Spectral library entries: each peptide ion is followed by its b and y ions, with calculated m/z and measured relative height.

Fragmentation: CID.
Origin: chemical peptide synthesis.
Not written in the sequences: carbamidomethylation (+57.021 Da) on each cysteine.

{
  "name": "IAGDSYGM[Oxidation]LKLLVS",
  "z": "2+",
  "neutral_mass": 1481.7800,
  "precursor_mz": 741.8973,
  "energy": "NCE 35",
  "productMz": [242.150, 318.202, 357.177, 431.286, 444.209, 526.758, 559.381, 563.812, 583.300, 607.272, 639.842, 649.837, 664.294, 672.465, 685.355, 689.376, 811.329, 819.501, 876.522, 924.413, 1039.586, 1052.508, 1126.618, 1165.592, 1278.676, 1298.666],
  "relInt": [1, 1, 5, 2, 2, 5, 9, 3, 40, 6, 38, 3, 2, 7, 5, 100, 16, 3, 12, 23, 6, 16, 6, 22, 35, 3],
  "annotation": ["b3", "y3", "b4", "y4", "b5", "b10++", "y5", "y10++", "b11++", "b6", "b12++", "y12++", "b7", "y6", "y13++", "b13++", "b8", "y7", "y8", "b9", "y9", "b10", "y10", "b11", "b12", "y12"]
}

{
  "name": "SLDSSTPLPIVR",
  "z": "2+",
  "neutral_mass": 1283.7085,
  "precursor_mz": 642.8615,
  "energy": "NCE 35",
  "productMz": [201.123, 274.187, 316.150, 403.182, 484.324, 485.290, 490.214, 542.803, 591.262, 597.408, 694.461, 795.509, 801.399, 882.541, 969.573, 1011.536, 1084.600, 1110.604],
  "relInt": [2, 2, 6, 9, 20, 3, 8, 11, 16, 2, 100, 49, 6, 14, 9, 1, 9, 2],
  "annotation": ["b2", "y2", "b3", "b4", "y4", "y9++", "b5", "y10++", "b6", "y5", "y6", "y7", "b8", "y8", "y9", "b10", "y10", "b11"]
}

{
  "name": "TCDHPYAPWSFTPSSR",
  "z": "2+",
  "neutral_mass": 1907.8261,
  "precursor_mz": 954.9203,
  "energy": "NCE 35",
  "productMz": [377.113, 446.236, 471.692, 484.235, 514.171, 547.283, 611.224, 649.812, 694.352, 698.338, 766.868, 774.288, 780.832, 781.384, 824.348, 845.325, 867.865, 904.396, 942.377, 967.463, 1064.516, 1128.457, 1135.553, 1215.489, 1298.616, 1362.557, 1395.669, 1463.605, 1532.728, 1647.690],
  "relInt": [2, 9, 1, 2, 20, 5, 2, 1, 5, 5, 13, 11, 2, 9, 7, 36, 2, 4, 2, 4, 75, 6, 24, 1, 10, 4, 100, 5, 1, 2],
  "annotation": ["b3", "y4", "b8++", "y8++", "b4", "y5", "b5", "y11++", "y6", "y12++", "y13++", "b6", "b13++", "y7", "b14++", "b7", "b15++", "y15++", "b8", "y8", "y9", "b9", "y10", "b10", "y11", "b11", "y12", "b12", "y13", "b14"]
}

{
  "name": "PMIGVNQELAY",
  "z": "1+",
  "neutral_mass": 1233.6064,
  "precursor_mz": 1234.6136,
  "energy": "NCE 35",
  "productMz": [399.206, 495.245, 498.274, 612.317, 623.304, 737.346, 740.376, 836.415, 869.419, 893.436, 982.503, 1006.520, 1053.540, 1137.561],
  "relInt": [5, 2, 13, 13, 6, 9, 24, 2, 41, 4, 55, 10, 100, 1],
  "annotation": ["b4", "y4", "b5", "b6", "y5", "y6", "b7", "y7", "b8", "y8", "b9", "y9", "b10", "y10"]
}

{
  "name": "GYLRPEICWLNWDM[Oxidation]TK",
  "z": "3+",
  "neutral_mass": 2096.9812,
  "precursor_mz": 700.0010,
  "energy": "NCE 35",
  "productMz": [245.642, 248.160, 358.690, 395.196, 405.676, 415.232, 462.218, 490.277, 495.247, 510.223, 555.258, 587.330, 588.287, 635.273, 644.829, 691.815, 716.373, 756.336, 794.890, 804.863, 810.345, 829.457, 852.404, 882.913, 923.429, 925.921, 939.456, 976.445, 989.487, 1109.508, 1175.567, 1288.651],
  "relInt": [1, 3, 2, 8, 8, 4, 7, 7, 25, 18, 14, 10, 41, 19, 100, 54, 3, 1, 28, 6, 60, 11, 13, 3, 18, 10, 13, 14, 11, 9, 6, 3],
  "annotation": ["b4++", "y2", "b6++", "y3", "y6++", "b7++", "y7++", "b4", "b8++", "y4", "y8++", "b5", "b9++", "y9++", "b10++", "y10++", "b6", "y11++", "b12++", "y12++", "y6", "b7", "b13++", "y13++", "y7", "b14++", "y14++", "b15++", "b8", "y8", "b9", "b10"]
}

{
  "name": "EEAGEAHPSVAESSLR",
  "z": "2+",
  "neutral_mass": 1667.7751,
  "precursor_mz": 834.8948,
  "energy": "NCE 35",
  "productMz": [462.267, 541.783, 577.302, 587.231, 591.310, 662.347, 670.334, 705.852, 724.290, 761.415, 770.374, 848.447, 945.500, 1007.443, 1078.480, 1082.559, 1153.596, 1207.523, 1339.660, 1494.671],
  "relInt": [7, 3, 4, 2, 2, 8, 4, 35, 33, 3, 5, 4, 100, 3, 1, 21, 11, 4, 1, 1],
  "annotation": ["y4", "y10++", "y11++", "b6", "y5", "y6", "y13++", "y14++", "b7", "y7", "y15++", "y8", "y9", "b10", "b11", "y10", "y11", "b12", "y13", "b15"]
}

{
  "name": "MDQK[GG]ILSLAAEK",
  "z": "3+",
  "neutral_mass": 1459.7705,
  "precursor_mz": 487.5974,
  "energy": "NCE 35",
  "productMz": [147.113, 247.075, 266.160, 276.155, 309.676, 347.193, 366.219, 375.133, 418.230, 422.761, 465.739, 522.281, 531.314, 543.830, 557.800, 593.318, 607.859, 617.271, 618.346, 657.840, 665.372, 730.355, 731.430, 843.439, 844.514, 930.471],
  "relInt": [6, 5, 2, 2, 10, 13, 53, 7, 41, 77, 24, 18, 22, 5, 12, 6, 7, 14, 100, 6, 14, 25, 50, 5, 4, 2],
  "annotation": ["y1", "b2", "y5++", "y2", "y6++", "y3", "y7++", "b3", "y4", "y8++", "b7++", "b8++", "y5", "y9++", "b9++", "b10++", "y10++", "b4", "y6", "b11++", "y11++", "b5", "y7", "b6", "y8", "b7"]
}

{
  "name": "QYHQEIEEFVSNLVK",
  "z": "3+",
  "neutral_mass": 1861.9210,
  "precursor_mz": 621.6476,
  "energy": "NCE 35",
  "productMz": [246.181, 330.208, 343.648, 359.265, 400.190, 403.742, 429.188, 464.712, 468.263, 473.308, 529.233, 532.785, 557.247, 560.340, 589.327, 602.767, 652.301, 653.848, 659.409, 686.289, 695.817, 717.877, 752.839, 786.407, 799.373, 806.477, 809.381, 858.915, 867.938, 928.416, 935.520, 1057.458, 1064.562, 1204.527],
  "relInt": [8, 2, 1, 4, 8, 10, 2, 22, 6, 19, 51, 7, 2, 78, 19, 43, 49, 6, 66, 11, 22, 7, 3, 3, 14, 37, 38, 100, 3, 13, 20, 15, 9, 3],
  "annotation": ["y2", "y6++", "b5++", "y3", "b6++", "y7++", "b3", "b7++", "y8++", "y4", "b8++", "y9++", "b4", "y5", "y10++", "b9++", "b10++", "y11++", "y6", "b5", "b11++", "y12++", "b12++", "y13++", "b6", "y7", "b13++", "b14++", "y14++", "b7", "y8", "b8", "y9", "b9"]
}